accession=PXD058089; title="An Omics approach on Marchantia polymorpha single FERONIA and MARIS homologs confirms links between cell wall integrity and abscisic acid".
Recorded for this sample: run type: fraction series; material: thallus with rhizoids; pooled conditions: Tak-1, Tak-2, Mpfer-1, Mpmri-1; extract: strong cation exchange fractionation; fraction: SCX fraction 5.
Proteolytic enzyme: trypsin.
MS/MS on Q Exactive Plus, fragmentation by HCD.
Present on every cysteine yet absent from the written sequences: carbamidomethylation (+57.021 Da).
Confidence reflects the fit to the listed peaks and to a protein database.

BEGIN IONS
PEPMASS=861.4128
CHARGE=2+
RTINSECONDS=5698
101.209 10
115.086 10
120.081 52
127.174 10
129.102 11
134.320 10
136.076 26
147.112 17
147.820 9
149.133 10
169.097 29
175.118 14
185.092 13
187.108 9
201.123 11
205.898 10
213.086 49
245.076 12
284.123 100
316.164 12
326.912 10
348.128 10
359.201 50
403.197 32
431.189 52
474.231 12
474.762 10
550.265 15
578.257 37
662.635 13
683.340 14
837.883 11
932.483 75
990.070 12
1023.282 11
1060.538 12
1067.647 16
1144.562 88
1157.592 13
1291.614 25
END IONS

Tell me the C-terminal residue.
Arginine, i.e. R.

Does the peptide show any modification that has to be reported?
No reportable modification.

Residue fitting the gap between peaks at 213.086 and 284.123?
The two peaks differ by 71.037; this matches alanine (A), residue mass 71.037.

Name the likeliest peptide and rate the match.
DPAFFPDPLTFDPSR, 98%

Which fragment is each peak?
- 120.081: F immonium
- 169.097: int. PA
- 175.118: y1
- 185.092: a2
- 213.086: b2
- 284.123: b3
- 316.164: int. PAF
- 359.201: y3
- 403.197: a4
- 431.189: b4
- 474.231: y4
- 550.265: a5
- 578.257: b5
- 932.483: y8
- 1144.562: y10
- 1291.614: y11

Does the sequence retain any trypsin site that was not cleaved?
Missed cleavages: none.

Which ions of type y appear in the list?
y1, y3, y4, y8, y10 and y11.